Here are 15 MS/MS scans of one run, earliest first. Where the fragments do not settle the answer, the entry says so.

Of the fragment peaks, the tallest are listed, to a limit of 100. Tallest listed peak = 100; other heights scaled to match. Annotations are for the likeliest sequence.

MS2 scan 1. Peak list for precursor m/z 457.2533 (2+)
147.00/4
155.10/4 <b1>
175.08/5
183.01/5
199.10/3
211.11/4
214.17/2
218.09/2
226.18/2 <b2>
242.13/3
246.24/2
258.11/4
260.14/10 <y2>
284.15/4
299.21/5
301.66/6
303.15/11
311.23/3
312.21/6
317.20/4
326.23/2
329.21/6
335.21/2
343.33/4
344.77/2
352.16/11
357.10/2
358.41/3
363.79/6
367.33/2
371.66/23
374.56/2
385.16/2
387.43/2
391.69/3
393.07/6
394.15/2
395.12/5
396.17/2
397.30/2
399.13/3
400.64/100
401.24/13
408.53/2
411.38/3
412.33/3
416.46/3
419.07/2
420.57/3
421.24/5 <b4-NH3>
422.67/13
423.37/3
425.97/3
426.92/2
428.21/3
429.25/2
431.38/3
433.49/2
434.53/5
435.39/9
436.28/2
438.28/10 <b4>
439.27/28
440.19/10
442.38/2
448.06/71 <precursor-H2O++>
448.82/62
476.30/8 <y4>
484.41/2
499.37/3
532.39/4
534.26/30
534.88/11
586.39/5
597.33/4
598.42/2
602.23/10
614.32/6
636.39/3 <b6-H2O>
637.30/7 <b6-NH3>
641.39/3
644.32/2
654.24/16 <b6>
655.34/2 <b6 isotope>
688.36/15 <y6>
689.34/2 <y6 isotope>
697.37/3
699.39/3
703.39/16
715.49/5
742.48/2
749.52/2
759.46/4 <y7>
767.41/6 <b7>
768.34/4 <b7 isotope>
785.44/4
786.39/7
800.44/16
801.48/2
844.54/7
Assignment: [Delta:H(2)C(2)]-KAPDSEIK, 0.55

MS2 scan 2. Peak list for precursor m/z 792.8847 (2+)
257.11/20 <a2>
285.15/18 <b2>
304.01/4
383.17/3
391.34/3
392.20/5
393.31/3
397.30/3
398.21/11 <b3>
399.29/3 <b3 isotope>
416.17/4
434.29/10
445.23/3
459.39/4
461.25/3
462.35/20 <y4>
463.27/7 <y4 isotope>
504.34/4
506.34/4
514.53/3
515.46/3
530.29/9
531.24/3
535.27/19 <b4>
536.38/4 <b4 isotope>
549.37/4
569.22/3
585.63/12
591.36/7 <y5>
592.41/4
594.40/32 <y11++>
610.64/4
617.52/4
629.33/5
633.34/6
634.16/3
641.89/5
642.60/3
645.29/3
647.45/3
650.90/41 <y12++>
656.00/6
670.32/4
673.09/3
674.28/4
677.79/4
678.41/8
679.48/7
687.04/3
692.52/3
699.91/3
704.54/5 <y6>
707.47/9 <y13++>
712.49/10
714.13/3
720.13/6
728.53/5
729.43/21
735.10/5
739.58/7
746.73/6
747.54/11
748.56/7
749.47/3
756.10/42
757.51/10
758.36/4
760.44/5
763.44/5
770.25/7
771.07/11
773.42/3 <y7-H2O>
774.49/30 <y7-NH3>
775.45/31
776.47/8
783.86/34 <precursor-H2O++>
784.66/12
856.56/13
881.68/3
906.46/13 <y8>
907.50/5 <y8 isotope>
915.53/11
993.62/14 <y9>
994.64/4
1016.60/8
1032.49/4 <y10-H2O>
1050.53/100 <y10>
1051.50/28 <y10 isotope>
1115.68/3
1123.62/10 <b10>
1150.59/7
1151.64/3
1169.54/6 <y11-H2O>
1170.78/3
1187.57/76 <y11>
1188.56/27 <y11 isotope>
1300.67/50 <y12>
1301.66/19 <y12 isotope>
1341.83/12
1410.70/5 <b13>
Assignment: [Carbamidomethyl]-NIIHGSDSLESAER, 0.90
Chemical formula: C64H105N21O26

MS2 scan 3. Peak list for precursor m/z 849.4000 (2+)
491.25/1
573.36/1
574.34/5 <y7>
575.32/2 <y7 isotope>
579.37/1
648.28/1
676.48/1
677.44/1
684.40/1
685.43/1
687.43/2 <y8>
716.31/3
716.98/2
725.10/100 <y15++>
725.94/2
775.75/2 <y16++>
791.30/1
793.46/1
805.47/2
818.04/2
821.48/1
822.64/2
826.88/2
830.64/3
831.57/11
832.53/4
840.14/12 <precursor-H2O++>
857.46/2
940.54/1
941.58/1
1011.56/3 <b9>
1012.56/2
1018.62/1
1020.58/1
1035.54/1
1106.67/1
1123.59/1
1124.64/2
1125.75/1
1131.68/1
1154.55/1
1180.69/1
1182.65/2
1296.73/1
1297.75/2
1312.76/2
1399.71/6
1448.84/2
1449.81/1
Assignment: FTPGN[Deamidated]C[Carbamidomethyl]YGLIGANGAGK, 0.90
Chemical formula: C74H112N20O24S

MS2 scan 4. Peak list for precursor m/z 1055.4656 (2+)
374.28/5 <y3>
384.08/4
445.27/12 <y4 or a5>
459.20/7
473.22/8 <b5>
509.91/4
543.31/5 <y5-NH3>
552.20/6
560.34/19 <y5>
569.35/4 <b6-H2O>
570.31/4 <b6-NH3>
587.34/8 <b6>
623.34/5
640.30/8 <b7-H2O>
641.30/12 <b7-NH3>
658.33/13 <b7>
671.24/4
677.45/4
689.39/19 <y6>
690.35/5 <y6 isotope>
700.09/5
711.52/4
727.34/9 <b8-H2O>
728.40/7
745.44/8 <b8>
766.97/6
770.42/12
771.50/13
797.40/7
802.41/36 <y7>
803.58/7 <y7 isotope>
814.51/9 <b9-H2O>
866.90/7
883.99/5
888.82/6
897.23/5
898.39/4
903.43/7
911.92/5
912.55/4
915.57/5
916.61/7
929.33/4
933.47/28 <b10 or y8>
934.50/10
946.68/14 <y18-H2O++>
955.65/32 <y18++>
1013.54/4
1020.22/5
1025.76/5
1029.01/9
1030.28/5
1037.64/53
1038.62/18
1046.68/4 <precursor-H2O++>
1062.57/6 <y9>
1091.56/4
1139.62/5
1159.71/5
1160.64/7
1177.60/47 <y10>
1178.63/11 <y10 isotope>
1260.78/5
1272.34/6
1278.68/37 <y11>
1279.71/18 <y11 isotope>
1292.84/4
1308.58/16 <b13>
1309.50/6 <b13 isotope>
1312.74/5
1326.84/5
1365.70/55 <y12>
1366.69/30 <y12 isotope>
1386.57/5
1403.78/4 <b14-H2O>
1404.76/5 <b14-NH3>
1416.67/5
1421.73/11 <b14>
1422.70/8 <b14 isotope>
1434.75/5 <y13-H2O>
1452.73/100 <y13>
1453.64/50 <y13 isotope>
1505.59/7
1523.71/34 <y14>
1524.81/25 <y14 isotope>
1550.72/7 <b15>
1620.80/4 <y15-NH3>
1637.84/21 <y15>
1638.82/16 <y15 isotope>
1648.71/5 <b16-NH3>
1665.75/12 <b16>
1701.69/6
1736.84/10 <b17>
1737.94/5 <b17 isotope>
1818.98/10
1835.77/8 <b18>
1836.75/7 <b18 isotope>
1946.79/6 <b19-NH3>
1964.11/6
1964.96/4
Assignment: AESGQNASSTDEMLEDAVQK, 0.99
Chemical formula: C83H136N24O38S

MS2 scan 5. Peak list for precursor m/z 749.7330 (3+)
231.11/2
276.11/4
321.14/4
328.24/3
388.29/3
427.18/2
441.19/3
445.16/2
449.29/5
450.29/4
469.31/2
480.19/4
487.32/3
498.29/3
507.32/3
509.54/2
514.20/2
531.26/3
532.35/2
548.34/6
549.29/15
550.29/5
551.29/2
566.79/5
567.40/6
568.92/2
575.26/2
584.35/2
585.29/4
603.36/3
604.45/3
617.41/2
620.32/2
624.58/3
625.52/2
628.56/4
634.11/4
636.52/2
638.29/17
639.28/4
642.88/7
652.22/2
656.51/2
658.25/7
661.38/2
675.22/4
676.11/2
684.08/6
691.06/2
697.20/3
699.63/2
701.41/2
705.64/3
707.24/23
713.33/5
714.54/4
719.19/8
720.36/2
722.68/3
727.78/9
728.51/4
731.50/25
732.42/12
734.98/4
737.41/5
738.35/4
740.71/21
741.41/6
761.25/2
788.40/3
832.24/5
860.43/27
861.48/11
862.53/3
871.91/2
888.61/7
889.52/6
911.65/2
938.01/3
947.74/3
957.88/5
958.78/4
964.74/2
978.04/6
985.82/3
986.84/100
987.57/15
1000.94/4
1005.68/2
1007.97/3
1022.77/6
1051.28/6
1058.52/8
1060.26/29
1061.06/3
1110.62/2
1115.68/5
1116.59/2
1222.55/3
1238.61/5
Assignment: no reliable match

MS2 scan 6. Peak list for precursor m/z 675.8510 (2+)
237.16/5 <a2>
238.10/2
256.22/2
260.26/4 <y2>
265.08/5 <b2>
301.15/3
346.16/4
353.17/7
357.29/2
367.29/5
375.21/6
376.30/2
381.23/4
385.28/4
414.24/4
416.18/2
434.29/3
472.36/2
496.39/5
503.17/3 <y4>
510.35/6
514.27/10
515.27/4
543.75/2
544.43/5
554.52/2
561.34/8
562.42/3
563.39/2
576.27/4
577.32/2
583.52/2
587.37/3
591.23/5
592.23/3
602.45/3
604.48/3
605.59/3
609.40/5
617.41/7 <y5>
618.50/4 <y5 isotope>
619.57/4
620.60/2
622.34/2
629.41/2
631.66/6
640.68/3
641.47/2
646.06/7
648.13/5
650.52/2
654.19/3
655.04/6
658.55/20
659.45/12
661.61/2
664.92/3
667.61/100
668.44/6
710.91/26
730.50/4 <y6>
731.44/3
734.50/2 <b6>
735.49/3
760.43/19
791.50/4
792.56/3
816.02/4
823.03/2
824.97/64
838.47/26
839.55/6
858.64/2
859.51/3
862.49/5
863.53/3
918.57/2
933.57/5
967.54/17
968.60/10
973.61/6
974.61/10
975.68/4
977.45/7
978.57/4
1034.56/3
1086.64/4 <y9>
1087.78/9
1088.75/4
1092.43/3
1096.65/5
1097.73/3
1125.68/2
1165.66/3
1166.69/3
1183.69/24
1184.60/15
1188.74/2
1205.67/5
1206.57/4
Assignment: TYIN[Deamidated]QLNDQIK, 0.30 / TYINQ[Deamidated]LNDQIK, 0.15

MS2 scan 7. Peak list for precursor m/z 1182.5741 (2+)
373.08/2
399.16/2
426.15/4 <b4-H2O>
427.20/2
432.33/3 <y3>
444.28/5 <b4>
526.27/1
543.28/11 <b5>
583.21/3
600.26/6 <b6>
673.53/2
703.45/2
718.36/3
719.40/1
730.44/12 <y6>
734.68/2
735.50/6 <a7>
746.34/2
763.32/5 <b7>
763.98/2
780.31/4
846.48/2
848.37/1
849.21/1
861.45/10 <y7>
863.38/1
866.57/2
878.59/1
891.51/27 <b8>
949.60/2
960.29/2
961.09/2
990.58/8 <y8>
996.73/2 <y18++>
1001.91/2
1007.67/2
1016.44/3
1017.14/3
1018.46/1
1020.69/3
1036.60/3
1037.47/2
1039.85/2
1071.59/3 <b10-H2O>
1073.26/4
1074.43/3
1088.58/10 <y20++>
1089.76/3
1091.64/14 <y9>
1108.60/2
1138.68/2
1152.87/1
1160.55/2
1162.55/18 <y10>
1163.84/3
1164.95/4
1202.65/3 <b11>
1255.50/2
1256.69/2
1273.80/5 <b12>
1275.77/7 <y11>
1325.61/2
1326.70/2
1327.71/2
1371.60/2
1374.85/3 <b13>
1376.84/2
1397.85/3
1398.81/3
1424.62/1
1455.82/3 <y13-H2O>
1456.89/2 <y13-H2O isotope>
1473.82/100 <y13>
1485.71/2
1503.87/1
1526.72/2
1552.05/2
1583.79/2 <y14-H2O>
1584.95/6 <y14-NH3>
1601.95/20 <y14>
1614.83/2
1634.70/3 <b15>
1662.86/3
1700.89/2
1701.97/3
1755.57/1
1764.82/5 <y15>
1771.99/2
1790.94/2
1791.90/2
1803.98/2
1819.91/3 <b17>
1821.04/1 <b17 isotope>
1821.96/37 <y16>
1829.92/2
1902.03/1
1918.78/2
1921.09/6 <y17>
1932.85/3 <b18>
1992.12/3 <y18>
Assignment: [Carbamidomethyl]-MPSAVGYQPTLATEMGQLQER, 0.75 / M[Carbamidomethyl]PSAVGYQPTLATEMGQLQER, 0.15

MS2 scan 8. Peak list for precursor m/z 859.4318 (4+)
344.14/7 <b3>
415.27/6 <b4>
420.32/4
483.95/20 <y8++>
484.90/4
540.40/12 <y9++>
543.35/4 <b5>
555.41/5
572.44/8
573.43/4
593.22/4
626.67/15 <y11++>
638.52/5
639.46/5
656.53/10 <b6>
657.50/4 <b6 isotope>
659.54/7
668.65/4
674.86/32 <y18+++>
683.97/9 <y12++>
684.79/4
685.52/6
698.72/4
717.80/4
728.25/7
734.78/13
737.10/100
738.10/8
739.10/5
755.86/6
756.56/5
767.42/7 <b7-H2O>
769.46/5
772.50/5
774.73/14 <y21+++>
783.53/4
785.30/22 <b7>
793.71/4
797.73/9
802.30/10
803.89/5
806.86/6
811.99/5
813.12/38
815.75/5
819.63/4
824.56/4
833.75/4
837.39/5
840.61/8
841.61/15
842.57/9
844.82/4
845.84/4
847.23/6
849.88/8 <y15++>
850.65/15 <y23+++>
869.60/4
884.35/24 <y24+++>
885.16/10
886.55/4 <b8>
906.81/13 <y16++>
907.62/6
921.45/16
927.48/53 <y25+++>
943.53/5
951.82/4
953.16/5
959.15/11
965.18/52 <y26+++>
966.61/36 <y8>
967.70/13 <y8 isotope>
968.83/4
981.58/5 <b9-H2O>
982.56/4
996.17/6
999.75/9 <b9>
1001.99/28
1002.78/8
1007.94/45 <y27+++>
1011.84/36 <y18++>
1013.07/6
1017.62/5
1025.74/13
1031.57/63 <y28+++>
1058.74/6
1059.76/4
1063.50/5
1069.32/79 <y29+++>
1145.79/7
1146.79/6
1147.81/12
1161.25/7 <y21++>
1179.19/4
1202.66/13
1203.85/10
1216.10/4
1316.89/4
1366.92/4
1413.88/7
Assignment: TELAQLETLDNGKPINETTN[Deamidated]GDIPLAIEHMR, 0.90
Chemical formula: C146H240N40O53S

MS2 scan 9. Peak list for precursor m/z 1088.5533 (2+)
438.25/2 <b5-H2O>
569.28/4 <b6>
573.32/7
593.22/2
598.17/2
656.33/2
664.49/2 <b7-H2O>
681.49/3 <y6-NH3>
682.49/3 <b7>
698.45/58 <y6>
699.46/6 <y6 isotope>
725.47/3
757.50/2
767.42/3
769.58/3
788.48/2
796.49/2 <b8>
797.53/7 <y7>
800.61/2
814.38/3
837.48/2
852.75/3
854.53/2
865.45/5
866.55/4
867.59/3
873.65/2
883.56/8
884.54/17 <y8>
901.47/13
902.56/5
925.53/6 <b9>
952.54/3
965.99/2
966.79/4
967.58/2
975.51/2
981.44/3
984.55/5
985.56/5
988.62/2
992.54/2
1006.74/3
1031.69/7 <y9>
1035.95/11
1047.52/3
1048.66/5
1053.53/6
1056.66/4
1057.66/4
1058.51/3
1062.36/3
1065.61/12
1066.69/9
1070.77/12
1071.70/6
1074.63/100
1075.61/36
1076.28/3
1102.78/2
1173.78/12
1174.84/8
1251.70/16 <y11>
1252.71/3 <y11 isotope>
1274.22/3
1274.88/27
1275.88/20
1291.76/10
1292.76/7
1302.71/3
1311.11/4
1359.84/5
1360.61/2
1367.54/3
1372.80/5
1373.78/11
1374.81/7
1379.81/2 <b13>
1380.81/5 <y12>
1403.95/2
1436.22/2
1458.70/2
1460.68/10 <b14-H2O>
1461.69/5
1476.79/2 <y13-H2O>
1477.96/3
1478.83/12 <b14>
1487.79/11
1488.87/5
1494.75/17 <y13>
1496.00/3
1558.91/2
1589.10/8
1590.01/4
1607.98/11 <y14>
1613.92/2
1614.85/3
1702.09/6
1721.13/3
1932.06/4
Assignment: APGETIINEYGFSVPNVVNR, 0.99
Chemical formula: C97H150N26O31

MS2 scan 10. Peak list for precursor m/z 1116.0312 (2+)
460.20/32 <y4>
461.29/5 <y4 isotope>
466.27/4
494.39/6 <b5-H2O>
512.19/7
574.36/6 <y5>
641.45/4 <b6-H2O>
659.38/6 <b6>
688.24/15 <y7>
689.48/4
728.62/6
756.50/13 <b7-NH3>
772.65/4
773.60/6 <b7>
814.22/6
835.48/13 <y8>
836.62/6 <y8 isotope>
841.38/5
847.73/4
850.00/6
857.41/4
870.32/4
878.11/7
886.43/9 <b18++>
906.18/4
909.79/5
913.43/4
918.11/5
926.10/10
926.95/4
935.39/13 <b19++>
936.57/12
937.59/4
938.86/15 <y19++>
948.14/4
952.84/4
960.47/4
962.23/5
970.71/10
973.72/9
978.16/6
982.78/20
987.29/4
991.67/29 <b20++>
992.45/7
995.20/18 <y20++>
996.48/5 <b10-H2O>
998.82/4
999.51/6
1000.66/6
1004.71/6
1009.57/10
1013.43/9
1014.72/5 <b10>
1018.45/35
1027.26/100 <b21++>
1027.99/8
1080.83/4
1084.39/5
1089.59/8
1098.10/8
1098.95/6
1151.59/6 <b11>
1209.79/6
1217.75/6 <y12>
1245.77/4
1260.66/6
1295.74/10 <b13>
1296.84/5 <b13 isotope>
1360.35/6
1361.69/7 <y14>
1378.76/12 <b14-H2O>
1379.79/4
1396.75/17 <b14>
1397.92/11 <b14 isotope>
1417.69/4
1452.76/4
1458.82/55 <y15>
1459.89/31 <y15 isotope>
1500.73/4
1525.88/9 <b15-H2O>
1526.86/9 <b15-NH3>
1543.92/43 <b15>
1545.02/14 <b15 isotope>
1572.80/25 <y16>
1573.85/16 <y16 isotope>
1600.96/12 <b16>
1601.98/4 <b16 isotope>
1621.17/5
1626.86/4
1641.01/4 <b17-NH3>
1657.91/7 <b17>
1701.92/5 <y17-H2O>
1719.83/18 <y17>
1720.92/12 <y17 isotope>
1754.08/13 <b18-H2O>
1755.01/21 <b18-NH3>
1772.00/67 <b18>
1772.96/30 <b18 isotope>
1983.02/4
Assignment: EILGVFNPGSHGSTFGGNPLAC[Carbamidomethyl], 0.99
Chemical formula: C98H147N27O31S

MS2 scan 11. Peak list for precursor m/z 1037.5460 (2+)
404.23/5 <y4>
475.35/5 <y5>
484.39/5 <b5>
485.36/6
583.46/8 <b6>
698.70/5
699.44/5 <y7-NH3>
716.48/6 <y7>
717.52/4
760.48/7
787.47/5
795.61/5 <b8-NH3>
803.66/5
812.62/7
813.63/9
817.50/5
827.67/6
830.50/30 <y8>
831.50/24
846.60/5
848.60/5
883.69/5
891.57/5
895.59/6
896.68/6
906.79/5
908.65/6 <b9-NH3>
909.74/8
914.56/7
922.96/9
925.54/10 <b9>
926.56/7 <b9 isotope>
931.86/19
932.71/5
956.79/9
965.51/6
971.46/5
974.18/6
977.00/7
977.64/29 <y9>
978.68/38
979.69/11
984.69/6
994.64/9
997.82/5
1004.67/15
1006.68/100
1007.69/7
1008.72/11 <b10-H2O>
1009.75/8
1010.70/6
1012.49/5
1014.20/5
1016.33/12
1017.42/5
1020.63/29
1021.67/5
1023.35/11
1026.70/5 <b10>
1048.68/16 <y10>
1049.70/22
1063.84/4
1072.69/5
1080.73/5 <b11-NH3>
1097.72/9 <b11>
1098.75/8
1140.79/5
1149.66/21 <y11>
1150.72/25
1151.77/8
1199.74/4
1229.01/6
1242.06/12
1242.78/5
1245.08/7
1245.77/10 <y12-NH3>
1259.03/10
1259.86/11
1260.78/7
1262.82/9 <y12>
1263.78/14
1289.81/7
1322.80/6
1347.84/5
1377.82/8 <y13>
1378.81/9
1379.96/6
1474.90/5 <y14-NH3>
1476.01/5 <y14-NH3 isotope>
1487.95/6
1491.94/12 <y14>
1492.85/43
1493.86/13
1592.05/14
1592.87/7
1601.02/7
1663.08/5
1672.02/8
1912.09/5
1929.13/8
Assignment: LADLAVNDLTAFNQLADAAK, 0.99
Chemical formula: C91H148N24O31

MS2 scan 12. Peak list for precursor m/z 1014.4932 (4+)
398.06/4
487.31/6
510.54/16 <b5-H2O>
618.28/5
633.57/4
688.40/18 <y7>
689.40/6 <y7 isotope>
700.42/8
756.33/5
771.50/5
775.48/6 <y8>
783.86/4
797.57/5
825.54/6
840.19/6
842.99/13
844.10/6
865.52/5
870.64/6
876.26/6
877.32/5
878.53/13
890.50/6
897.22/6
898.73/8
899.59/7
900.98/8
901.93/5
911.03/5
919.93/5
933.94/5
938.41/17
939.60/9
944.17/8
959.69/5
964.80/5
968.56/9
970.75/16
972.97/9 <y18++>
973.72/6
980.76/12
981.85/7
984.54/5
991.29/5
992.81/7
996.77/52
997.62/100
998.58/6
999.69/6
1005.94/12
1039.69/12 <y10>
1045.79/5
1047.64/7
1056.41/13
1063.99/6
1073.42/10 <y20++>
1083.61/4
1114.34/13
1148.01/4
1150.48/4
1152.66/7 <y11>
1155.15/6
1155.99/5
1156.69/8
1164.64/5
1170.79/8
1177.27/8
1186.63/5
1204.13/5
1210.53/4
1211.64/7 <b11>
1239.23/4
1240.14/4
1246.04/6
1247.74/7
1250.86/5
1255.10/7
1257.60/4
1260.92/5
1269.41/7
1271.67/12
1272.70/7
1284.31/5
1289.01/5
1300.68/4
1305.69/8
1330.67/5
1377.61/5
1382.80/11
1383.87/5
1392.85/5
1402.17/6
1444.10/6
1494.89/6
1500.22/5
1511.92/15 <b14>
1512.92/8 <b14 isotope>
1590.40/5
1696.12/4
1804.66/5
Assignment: TILSLPLDENDEGNPETAVTAENLAYMIYTSGTTGQPK with an M+1 precursor, 0.45 / TILSLPLDENDEGNPETAVTAEN[Deamidated]LAYMIYTSGTTGQPK, 0.05

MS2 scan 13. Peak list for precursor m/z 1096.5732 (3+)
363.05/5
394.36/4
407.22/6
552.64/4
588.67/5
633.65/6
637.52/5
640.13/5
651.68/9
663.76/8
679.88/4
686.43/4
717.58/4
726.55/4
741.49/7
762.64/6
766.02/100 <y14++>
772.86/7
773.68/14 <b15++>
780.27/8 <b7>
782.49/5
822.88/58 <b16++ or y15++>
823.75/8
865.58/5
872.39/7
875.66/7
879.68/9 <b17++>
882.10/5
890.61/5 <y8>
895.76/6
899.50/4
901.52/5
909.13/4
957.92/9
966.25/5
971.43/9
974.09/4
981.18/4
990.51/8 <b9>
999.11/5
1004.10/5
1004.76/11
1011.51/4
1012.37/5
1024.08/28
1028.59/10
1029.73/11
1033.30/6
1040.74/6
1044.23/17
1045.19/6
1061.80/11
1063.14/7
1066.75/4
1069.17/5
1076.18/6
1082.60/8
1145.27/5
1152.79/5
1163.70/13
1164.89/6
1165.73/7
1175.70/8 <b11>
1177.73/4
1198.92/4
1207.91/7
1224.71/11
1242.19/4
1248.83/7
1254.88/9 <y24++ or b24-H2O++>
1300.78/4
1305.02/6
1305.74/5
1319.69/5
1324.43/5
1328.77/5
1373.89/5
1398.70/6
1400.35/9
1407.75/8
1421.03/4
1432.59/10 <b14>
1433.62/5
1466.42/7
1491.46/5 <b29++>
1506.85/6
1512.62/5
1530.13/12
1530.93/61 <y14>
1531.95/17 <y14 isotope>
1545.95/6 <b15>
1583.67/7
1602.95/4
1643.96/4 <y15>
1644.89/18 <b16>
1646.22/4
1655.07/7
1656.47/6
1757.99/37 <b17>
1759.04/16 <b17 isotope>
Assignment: TAAFLFEPIQGEAGIVIPPEGFLQEAAAIC[Carbamidomethyl]K, 0.90
Chemical formula: C152H235N35O44S

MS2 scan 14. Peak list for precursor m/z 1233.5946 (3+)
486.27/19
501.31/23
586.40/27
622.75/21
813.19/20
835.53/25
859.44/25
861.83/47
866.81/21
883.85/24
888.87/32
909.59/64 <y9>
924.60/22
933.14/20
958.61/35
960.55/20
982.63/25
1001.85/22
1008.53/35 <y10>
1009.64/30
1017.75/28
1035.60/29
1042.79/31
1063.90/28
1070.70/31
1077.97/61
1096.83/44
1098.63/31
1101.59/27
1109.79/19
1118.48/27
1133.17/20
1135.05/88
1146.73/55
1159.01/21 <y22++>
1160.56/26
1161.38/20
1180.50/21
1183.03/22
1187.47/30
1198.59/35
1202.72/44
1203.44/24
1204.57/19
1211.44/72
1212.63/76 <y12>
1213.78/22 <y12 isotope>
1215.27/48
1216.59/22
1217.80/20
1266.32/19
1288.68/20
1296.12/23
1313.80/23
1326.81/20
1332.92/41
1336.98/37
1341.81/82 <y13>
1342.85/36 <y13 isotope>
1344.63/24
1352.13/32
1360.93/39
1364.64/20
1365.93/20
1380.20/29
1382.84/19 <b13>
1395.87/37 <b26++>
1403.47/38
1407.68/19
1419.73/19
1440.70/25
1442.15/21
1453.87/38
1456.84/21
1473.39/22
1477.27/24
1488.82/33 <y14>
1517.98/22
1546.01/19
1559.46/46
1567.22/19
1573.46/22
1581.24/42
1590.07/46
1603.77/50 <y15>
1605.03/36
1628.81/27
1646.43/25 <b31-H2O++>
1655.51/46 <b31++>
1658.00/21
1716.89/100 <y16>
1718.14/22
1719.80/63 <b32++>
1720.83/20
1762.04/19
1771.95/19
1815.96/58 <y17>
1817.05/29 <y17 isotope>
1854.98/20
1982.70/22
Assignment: QAELVVKEEGAVEEGN[Deamidated]TVVLDFEGFVDGEAFEGGK, 0.40 / QAELVVKEEGAVEEGNTVVLDFEGFVDGEAFEGGK with an M+1 precursor, 0.20 / Q[Deamidated]AELVVKEEGAVEEGNTVVLDFEGFVDGEAFEGGK, 0.20

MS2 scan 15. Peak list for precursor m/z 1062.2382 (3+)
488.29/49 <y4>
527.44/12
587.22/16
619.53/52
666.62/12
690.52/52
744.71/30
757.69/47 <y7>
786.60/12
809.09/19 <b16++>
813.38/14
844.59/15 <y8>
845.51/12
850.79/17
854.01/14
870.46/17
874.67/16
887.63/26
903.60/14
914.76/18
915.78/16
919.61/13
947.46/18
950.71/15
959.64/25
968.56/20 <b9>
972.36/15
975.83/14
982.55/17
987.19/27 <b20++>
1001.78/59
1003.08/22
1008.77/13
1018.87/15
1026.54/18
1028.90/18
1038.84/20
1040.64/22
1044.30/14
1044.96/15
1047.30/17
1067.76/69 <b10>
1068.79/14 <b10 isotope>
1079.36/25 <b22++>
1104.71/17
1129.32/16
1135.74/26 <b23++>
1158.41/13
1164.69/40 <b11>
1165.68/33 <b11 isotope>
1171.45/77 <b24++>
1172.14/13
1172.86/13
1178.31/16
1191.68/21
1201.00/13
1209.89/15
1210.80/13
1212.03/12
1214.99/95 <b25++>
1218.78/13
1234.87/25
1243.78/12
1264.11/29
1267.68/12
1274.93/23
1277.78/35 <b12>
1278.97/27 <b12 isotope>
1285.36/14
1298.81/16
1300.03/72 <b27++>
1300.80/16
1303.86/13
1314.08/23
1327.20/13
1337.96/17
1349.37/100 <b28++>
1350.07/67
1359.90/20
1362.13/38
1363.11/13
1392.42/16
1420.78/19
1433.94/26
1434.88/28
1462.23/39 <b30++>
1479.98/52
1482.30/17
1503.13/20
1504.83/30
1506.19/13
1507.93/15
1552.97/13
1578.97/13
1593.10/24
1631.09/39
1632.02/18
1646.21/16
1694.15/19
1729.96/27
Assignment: DFTDIGGYVVPLPGANAALTALIASGIVPQPF, 0.90
Chemical formula: C149H230N34O43

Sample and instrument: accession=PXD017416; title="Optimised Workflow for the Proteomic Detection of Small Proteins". The sample under study is from Bacillus subtilis subsp. subtilis str. 168. Recorded for this sample: strain: 168 trp+; material: cells; extract: trypsin digest; method: LTQ Orbitrap Elite, CID. The enzyme used for digestion was trypsin. Fragmentation was done with CID. MS2 resolution: low (0.5 m/z tolerance).